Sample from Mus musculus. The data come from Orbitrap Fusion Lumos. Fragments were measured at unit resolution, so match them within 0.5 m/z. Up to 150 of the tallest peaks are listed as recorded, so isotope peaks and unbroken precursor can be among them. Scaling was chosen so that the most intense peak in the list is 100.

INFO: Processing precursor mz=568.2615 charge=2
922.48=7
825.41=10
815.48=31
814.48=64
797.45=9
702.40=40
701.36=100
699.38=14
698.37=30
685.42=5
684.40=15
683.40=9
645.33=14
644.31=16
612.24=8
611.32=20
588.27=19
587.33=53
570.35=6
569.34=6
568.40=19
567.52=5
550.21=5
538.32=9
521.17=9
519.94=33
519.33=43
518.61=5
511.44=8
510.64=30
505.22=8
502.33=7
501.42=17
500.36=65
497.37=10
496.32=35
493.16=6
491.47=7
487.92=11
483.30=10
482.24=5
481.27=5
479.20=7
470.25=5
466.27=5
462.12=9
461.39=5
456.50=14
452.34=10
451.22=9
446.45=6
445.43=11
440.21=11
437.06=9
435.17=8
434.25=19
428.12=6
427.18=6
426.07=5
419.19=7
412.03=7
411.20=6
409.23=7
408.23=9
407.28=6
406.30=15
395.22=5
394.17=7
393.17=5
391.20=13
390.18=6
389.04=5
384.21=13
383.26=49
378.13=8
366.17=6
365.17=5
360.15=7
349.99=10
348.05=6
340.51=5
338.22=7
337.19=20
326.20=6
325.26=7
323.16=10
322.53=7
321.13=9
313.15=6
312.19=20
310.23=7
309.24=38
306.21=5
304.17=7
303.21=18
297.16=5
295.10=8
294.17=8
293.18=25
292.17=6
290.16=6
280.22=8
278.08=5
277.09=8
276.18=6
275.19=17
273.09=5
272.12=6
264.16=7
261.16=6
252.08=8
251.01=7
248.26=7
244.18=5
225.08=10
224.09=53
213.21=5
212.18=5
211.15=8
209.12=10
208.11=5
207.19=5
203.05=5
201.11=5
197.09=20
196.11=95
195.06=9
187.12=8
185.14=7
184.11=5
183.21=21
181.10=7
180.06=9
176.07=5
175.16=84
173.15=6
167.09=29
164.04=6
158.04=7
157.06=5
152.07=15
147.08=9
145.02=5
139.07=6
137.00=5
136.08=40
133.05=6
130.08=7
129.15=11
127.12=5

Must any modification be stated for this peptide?
Yes. On the peptide: phosphorylation on S2.

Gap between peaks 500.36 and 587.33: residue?
The residue mass of serine (S) is 87.03, which matches the gap of 86.97.

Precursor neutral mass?
With 1.00728 as the proton mass, (m/z − 1.00728) × 2 = 1134.508 Da.

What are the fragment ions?
175.16 -> y1; 290.16 -> y2; 500.36 -> y4; 587.33 -> y5; 701.36 -> y6; 814.48 -> y7; 456.50 -> y8(2+); 225.08 -> b2; 272.12 -> y2-18; 483.30 -> y4-17; 683.40 -> y6-18; 684.40 -> y6-17; 797.45 -> y7-17; 127.12 -> b2-98; 224.09 -> b3-98; 337.19 -> b4-98; 451.22 -> b5-98; 538.32 -> b6-98; 519.33 -> precursor-98(2+); 501.42 -> y4+i; 588.27 -> y5+i; 685.42 -> y6-17+i; 702.40 -> y6+i; 815.48 -> y7+i

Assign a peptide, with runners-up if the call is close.
- GS[+79.9663]PLNSPLDR [99%]

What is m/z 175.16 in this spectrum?
Peak at m/z 175.16, assigned y1: the last residue (R), charge 1+.

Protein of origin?
Protein phosphatase 1 regulatory subunit 29 (Elfn2, Q68FM6), residues 670 to 679.